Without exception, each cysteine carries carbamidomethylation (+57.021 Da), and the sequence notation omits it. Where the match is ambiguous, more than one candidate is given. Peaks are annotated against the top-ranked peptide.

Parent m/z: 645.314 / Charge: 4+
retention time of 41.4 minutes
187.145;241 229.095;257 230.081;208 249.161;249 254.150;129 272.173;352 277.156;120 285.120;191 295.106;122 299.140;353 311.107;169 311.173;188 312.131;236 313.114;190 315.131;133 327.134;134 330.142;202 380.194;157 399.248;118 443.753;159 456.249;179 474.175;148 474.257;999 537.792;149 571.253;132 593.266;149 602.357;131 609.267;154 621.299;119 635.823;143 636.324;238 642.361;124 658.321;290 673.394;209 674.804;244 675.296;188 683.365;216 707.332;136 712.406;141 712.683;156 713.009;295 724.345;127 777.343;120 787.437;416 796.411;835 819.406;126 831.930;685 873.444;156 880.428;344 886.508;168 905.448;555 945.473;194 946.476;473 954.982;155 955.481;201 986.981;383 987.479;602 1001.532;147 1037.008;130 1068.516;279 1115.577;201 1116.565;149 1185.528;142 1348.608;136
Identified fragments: y4 = 474.257, y5 = 602.357, y6 = 673.394, y7 = 787.437, y8 = 886.508, y8^2+ = 443.753, y9 = 1001.532, y10 = 1115.577, y12^2+ = 683.365, y14^2+ = 796.411, y15^2+ = 831.930, y16^2+ = 905.448, y17^2+ = 986.981, y17^3+ = 658.321, y18^2+ = 1068.516, y18^3+ = 712.683, b3 = 229.095, b4 = 330.142, y4-H2O = 456.249, y17-CH4SO^2+ = 954.982, b4-H2O = 312.131, b4-NH3 = 313.114, LY-CO internal = 249.161, LY internal = 277.156, YY-CO internal = 299.140, YM[+15.9949] internal = 311.107, YY internal = 327.134, EHL internal = 380.194, YYM[+15.9949] internal = 474.175, y17-CH4SO^2+ isotope = 955.481, y17^2+ isotope = 987.479
Peptide matches:
- NGGTLYYM[+15.9949]APEHLNDVNAKPTEK (99%)
PTMs: oxidation on M8; Elemental formula: C112H172N30O38S; Monoisotopic mass: 2577.2170 Da; Share of listed intensity explained: 61%; Bonds covered: 15 of 22; Source protein: Receptor-interacting serine/threonine-protein kinase 1 (RIPK1, Q13546); Position in protein: 186-208; Residues whose order the peaks leave open: N1-G3, P10-E11, H12-L13, P20-K23

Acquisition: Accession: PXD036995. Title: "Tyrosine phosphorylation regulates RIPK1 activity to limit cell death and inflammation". Derived from Homo sapiens. Sample conditions: strain: HEK293T; material: cells; genotype: overexpression of Flag-tagged human RIPK1; treatment: anti-Flag pull-down of Flag-RIPK1; extract: anti-Flag immunoprecipitate, in-gel tryptic digest. The peptides come from proteins digested with trypsin. Mass spectrometer: Orbitrap Fusion. Fragmentation method: HCD.